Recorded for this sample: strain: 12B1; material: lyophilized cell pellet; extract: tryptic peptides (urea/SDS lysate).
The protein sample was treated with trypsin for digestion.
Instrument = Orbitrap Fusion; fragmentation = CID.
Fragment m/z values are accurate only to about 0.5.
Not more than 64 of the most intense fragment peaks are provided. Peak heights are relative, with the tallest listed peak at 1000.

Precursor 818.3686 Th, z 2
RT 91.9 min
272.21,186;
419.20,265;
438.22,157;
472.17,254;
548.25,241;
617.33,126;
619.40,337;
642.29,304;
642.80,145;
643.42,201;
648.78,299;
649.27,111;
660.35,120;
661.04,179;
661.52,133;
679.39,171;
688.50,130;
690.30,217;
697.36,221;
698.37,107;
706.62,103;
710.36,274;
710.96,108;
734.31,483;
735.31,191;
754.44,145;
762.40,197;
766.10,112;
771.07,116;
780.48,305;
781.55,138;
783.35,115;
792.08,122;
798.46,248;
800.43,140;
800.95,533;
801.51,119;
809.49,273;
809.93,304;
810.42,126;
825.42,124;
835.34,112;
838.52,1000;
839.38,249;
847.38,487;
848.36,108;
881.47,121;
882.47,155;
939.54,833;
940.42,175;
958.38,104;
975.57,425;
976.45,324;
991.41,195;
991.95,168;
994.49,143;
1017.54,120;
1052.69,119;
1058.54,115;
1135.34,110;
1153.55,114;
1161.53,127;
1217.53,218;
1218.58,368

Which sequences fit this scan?
TDGGSGWQIDAEFPR (prob. 99%)

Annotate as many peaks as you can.
272.21 y2+, 419.20 y3+, 548.25 y4+, 619.40 y5+, 710.36 y13++, 734.31 y6+, 735.31 y6+ isotope, 809.49 precursor-H2O++, 847.38 y7+, 848.36 y7+ isotope, 975.57 y8+, 976.45 y8+ isotope, 1017.54 b10+, 1161.53 y9+, 1217.53 b12+, 1218.58 y10+

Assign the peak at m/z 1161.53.
For m/z 1161.53, the assignment is y9+: the last 9 residues (WQIDAEFPR), charge 1+.

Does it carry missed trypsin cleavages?
The peptide contains none.